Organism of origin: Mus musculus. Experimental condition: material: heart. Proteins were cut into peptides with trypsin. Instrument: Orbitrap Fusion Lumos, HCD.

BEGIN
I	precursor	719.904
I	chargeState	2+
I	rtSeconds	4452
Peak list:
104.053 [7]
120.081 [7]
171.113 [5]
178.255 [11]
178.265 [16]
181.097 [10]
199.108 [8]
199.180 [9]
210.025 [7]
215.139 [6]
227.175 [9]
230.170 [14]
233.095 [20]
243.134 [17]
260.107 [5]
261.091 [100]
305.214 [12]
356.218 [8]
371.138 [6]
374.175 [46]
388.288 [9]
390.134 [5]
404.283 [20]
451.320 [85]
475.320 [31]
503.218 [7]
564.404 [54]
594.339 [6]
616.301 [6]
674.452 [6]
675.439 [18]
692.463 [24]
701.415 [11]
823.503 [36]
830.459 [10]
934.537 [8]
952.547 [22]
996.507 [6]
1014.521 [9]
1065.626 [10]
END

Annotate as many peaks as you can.
104.053: M immonium, 199.180: IL-CO internal, 215.139: EI-CO internal, 227.175: IL internal, 233.095: a2, 243.134: EI internal, 260.107: MQ internal, 261.091: b2, 305.214: intact tag, 356.218: EIL internal, 374.175: b3, 451.320: y1, 564.404: y2, 616.301: b5, 674.452: y3-H2O, 675.439: y3-NH3, 692.463: y3, 823.503: y4, 934.537: y5-H2O, 952.547: y5, 1065.626: y6

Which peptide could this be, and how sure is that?
MEILEMQLK(tmtpro)
Certainty: firm, 99%
Not ruled out: none found

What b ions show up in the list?
b2, b3 and b5.

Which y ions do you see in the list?
y1, y2, y3, y4, y5 and y6.

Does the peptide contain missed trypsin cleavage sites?
No.

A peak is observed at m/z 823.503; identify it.
The ion y4 accounts for m/z 823.503: the last 4 residues (MQLK), charge 1+.